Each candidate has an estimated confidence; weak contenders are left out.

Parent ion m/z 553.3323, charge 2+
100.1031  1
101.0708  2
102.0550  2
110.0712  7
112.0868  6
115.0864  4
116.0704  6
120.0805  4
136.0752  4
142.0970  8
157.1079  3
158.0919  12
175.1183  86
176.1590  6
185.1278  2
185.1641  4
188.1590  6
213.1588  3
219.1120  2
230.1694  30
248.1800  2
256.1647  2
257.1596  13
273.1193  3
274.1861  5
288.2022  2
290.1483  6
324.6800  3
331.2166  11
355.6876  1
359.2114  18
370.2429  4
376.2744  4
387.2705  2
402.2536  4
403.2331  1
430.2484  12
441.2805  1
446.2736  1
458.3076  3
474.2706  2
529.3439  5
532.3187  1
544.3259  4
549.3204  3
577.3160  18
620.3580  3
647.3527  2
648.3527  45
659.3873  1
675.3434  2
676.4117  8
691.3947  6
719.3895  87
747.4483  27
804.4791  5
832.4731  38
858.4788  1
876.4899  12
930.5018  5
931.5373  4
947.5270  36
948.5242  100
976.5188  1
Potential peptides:
1. [TMT6plex]-EAFAALVR | 99%
Modifications: a TMT 6/10/11-plex tag on the N-terminus; Formula: C48[13C]4H85N12[15N]O13; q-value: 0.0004; Precursor neutral mass: 1104.650 Da
Fragment assignments: 719.3895 [b5+], 175.1183 [y1+], 648.3527 [b4+], 832.4731 [b6+], 230.1694 [whole tag], 747.4483 [y7+], 359.2114 [b1+], 577.3160 [b3+], 257.1596 [y2-NH3+], 430.2484 [b2+], 158.0919 [y1-NH3+], 331.2166 [a1+], 676.4117 [y6+], 112.0868 [R-NH3 immonium], 290.1483 [internal AFA], 691.3947 [a5+], 274.1861 [y2+], 529.3439 [y5+], 804.4791 [a6+], 120.0805 [F immonium], 185.1641 [internal LV-CO], 544.3259 [prec-H2O++], 402.2536 [a2+], 931.5373 [b7+], 370.2429 [y3-NH3+], 213.1588 [internal LV], 549.3204 [a3+], 458.3076 [y4+], 157.1079 [y1-H2O+], 620.3580 [a4+], 387.2705 [y3+], 102.0550 [E immonium], 185.1278 [internal AL], 256.1647 [internal AAL], 219.1120 [internal AF], 403.2331 [internal FAAL], 441.2805 [y4-NH3+], 659.3873 [y6-NH3+]

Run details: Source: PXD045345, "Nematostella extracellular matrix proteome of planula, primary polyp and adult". This one is from Nematostella vectensis. The sample: material: decellularized mesoglea (extracellular matrix). Digested with trypsin. Measurements were performed with Q Exactive as the instrument.